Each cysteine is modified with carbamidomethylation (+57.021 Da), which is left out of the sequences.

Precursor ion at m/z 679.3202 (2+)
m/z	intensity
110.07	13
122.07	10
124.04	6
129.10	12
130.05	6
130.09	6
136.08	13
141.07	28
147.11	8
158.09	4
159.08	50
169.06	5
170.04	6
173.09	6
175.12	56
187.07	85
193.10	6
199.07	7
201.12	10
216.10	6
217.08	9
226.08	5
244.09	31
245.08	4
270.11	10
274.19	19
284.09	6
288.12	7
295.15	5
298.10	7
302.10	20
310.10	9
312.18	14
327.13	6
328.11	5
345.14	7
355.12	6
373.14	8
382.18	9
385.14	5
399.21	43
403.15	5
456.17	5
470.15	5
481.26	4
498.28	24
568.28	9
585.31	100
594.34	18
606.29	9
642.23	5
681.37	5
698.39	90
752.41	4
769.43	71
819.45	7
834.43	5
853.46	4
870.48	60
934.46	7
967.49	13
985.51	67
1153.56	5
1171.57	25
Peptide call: GEGEDTALSVSHR, probability 99%
Elemental formula: C54H88N18O23
Mass error: -0.8 ppm
Intensity explained: 82%
Cleavages seen: 11 of 12
Order taken from the database: G1-E2
Peaks accounted for:
585.31 y5
698.39 y6
187.07 b2
769.43 y7
985.51 y9
870.48 y8
175.12 y1
159.08 a2
399.21 y3
244.09 b3
1171.57 y11
498.28 y4
302.10 internal GED
312.18 y2
967.49 y9-H2O
110.07 immonium H
270.11 internal DTA-H2O
201.12 internal LS
382.18 y3-NH3
217.08 internal DT
568.28 y5-NH3
373.14 b4
345.14 a4
288.12 internal DTA
199.07 internal DT-H2O
216.10 a3
355.12 b4-H2O
173.09 internal TA
284.09 internal GED-H2O
681.37 y6-NH3
169.06 b2-H2O
1153.56 y11-H2O
403.15 internal GEDT
470.15 b5-H2O
642.23 b7-H2O
226.08 b3-H2O
295.15 y2-NH3
158.09 y1-NH3
481.26 y4-NH3
853.46 y8-NH3
245.08 internal ED
752.41 y7-NH3

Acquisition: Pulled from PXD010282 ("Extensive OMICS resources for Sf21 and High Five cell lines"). Organisms in this study: Spodoptera frugiperda and Trichoplusia ni. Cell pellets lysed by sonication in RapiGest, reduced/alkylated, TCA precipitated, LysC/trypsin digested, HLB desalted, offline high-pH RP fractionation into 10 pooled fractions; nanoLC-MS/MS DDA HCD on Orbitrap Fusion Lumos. Conditions of this sample: strain: Sf21; material: cells; extract: tryptic peptides, high pH reversed-phase prefractionated; method: MaxQuant Andromeda peak list, HCD FTMS. Proteins were subjected to digestion with trypsin. Fragment peaks have been charge-reduced to 1+ wherever their charge could be determined.